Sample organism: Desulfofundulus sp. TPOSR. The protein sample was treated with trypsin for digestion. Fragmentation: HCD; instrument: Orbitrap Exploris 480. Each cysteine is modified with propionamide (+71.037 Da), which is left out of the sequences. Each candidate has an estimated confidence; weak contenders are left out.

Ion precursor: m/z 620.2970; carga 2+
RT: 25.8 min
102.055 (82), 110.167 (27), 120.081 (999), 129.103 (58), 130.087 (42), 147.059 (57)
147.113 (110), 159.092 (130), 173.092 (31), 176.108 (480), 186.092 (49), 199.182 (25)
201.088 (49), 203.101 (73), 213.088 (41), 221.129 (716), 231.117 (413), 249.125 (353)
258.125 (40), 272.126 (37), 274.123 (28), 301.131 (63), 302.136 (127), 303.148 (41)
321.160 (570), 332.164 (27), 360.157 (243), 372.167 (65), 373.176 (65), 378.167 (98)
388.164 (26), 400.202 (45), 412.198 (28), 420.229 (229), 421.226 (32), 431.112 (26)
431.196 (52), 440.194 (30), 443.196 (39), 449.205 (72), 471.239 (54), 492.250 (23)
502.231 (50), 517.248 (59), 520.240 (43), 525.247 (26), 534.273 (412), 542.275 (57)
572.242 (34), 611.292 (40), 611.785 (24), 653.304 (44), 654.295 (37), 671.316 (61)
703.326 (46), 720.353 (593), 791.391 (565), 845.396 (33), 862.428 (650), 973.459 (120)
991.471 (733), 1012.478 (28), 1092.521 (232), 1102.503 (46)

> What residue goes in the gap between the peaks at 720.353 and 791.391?
The distance between the peaks is 71.038, which fits the residue mass of alanine (A), 71.037.

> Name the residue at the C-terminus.
K, lysine.

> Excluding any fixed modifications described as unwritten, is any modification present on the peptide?
No, none to report.

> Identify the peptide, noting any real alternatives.
FTEAAWNVCK - 99%

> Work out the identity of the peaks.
{"y1": 147.113, "y2": 321.160, "y3": 420.229, "y4": 534.273, "y5": 720.353, "y6": 791.391, "y7": 862.428, "y8": 991.471, "y9": 1092.521, "b2": 249.125, "b3": 378.167, "b4": 449.205, "b5": 520.240, "y1-H2O": 129.103, "y1-NH3": 130.087, "y2-H2O": 303.148, "y4-NH3": 517.248, "y5-NH3": 703.326, "y7-NH3": 845.396, "y8-H2O": 973.459, "b2-H2O": 231.117, "b3-H2O": 360.157, "b4-H2O": 431.196, "b5-H2O": 502.231, "a2": 221.129, "a5": 492.250, "p-H2O²⁺": 611.292, "p-NH3²⁺": 611.785, "internal EA-CO": 173.092, "internal EA": 201.088, "internal AW": 258.125, "internal EAA": 272.126, "internal VC": 274.123, "internal WN": 301.131, "internal TEA": 302.136, "internal AWN": 372.167, "internal TEAA": 373.176, "internal NVC": 388.164, "internal WNV": 400.202, "internal AWNV": 471.239, "E immonium": 102.055, "F immonium": 120.081, "W immonium": 159.092}